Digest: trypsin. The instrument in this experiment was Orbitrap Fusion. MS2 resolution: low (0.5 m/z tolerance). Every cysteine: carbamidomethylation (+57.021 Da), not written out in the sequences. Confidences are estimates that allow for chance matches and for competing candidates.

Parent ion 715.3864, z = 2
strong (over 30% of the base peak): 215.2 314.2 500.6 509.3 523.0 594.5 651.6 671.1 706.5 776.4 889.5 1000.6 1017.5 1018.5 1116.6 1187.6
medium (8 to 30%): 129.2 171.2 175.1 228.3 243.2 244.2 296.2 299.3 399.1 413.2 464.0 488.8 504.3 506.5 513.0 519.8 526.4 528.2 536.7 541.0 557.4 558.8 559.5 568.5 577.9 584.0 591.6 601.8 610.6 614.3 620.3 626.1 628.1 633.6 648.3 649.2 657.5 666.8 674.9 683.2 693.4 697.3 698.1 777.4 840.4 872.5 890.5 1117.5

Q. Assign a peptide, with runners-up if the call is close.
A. ELAVQIQEESRK
Assignment confidence: firm

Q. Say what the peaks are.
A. 648.3 = y5 | 776.4 = y6 | 889.5 = y7 | 1017.5 = y8 | 509.3 = y8++ | 1116.6 = y9 | 558.8 = y9++ | 1187.6 = y10 | 594.5 = y10++ | 243.2 = b2 | 314.2 = b3 | 413.2 = b4 | 129.2 = y1-H2O | 872.5 = y7-NH3 | 1000.6 = y8-NH3 | 296.2 = b3-H2O | 215.2 = a2 | 706.5 = p-H2O++ | 777.4 = y6 M+1 | 890.5 = y7 M+1 | 1018.5 = y8 M+1 | 1117.5 = y9 M+1

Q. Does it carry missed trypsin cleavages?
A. Uncut after R11; total 1.

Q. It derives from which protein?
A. DEAD-box ATP-dependent RNA helicase 30 (RH30, Q8W4R3), residues 249 to 260 (not unique: other genes encoding it, 2).

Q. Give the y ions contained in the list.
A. y5, y6, y7, y8, y9 and y10.